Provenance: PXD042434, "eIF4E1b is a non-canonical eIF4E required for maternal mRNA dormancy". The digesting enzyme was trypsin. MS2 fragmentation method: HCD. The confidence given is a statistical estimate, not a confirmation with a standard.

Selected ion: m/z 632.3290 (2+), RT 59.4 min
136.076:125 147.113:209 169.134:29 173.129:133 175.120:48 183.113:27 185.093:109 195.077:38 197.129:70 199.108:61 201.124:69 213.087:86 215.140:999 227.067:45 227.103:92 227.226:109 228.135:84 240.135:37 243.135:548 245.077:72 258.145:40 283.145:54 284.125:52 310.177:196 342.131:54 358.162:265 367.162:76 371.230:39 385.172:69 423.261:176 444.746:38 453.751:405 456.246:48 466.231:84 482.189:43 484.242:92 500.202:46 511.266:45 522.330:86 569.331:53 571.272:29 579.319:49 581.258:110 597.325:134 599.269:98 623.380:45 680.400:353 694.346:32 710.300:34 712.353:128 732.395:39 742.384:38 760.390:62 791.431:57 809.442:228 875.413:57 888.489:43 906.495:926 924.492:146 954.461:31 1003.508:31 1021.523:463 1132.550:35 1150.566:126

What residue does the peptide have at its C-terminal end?
Lysine (K).

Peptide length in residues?
11 residues.

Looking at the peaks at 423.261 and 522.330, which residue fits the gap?
The difference is 99.069, which corresponds to valine (V), residue mass 99.068.

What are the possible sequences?
LEDPEGTVLYK (0.99)

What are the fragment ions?
147.113 -> y1; 310.177 -> y2; 423.261 -> y3; 522.330 -> y4; 623.380 -> y5; 680.400 -> y6; 809.442 -> y7; 906.495 -> y8; 453.751 -> y8++; 1021.523 -> y9; 511.266 -> y9++; 1150.566 -> y10; 243.135 -> b2; 358.162 -> b3; 791.431 -> y7-H2O; 888.489 -> y8-H2O; 444.746 -> y8-H2O++; 1003.508 -> y9-H2O; 1132.550 -> y10-H2O; 215.140 -> a2; 173.129 -> internal TV-CO; 183.113 -> internal TV-H2O; 185.093 -> internal DP-CO; 199.108 -> internal PE-CO; 201.124 -> internal TV; 213.087 -> internal DP; 227.067 -> internal ED-H2O; 227.103 -> internal PE; 240.135 -> internal GTV-H2O; 245.077 -> internal ED; 258.145 -> internal GTV; 284.125 -> internal PEG; 342.131 -> internal EDP; 371.230 -> internal GTVL; 385.172 -> internal PEGT; 484.242 -> internal PEGTV; 597.325 -> internal PEGTVL; 136.076 -> immonium Y

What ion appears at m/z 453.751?
That peak, m/z 453.751, is y8++: the last 8 residues (PEGTVLYK), charge 2+.

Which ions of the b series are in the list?
b2 and b3.